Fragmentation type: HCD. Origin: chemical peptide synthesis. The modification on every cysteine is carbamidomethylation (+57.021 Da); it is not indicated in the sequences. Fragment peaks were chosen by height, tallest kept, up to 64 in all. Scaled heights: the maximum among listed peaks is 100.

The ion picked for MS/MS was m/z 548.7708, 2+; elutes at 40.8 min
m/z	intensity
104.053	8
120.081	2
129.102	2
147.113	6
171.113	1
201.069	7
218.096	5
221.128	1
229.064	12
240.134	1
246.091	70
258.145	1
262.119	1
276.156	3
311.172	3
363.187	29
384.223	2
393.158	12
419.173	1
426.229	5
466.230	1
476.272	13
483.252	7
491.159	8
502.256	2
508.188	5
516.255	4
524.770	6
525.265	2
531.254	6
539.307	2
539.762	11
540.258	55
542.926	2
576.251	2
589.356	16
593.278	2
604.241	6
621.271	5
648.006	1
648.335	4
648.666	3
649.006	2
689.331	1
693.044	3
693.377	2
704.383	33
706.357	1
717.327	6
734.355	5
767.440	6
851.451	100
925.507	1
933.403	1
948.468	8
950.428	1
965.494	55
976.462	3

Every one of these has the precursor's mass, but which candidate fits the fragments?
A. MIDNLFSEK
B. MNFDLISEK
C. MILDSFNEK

Choice B, MNFDLISEK.

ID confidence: 0.99
Annotated peaks: y7 at 851.451 | b2 at 246.091 | y8 at 965.494 | p-NH3++ at 540.258 | y6 at 704.383 | y3 at 363.187 | y5 at 589.356 | y4 at 476.272 | b2-NH3 at 229.064 | b3 at 393.158 | p-H2O++ at 539.762 | y8-NH3 at 948.468 | imm. M at 104.053 | b4-NH3 at 491.159 | y8++ at 483.252 | y1 at 147.113 | b5-NH3 at 604.241 | b6-NH3 at 717.327 | y7++ at 426.229 | a2 at 218.096 | b6 at 734.355 | b4 at 508.188 | b5 at 621.271 | y2 at 276.156 | imm. F at 120.081 | y1-H2O at 129.102 | a5 at 593.278 | a6 at 706.357 | y2-H2O at 258.145 | b8 at 950.428 | b8-NH3 at 933.403 | NF internal at 262.119